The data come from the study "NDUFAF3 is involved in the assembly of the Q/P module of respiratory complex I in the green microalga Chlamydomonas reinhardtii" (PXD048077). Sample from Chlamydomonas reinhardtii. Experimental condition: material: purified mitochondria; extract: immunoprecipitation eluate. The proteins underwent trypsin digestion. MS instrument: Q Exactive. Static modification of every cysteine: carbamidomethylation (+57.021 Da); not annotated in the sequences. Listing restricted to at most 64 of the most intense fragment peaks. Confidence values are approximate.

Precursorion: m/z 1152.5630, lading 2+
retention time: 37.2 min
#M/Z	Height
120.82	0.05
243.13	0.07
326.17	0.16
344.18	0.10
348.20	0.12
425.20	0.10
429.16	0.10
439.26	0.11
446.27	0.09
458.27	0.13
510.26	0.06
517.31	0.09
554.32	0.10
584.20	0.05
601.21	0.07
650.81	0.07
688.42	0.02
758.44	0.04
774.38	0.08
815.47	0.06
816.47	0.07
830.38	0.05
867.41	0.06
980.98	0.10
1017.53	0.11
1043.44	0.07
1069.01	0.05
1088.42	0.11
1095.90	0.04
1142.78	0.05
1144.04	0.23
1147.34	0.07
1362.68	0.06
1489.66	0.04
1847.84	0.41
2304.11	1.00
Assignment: ITELPSEDGDVMSDGAGLAVATR (highly likely)
Modifications: none; Formula: C95H158N26O38S; Mass error: +7.1 ppm; Explained intensity: 72%; Bond coverage: 9 of 22; Protein: Uncharacterized protein (CHLRE_16g668350v5, A8ISL9); Location: 281-303; Neutral mass: 2303.111 Da
Assigned peaks:
| m/z | ion |
|---|---|
| 2304.11 | prec |
| 1847.84 | y19 |
| 1144.04 | prec-NH3 2+ |
| 326.17 | b3-H2O |
| 439.26 | b4-H2O |
| 1017.53 | y11 |
| 429.16 | internal PSED |
| 344.18 | b3 |
| 980.98 | y20 2+ |
| 554.32 | b5 |
| 446.27 | y4 |
| 517.31 | y5 |
| 243.13 | internal EL |
| 601.21 | internal PSEDGD |
| 867.41 | b8-H2O |
| 815.47 | y9 |
| 1362.68 | y14 |
| 758.44 | y8 |
| 1489.66 | b14 |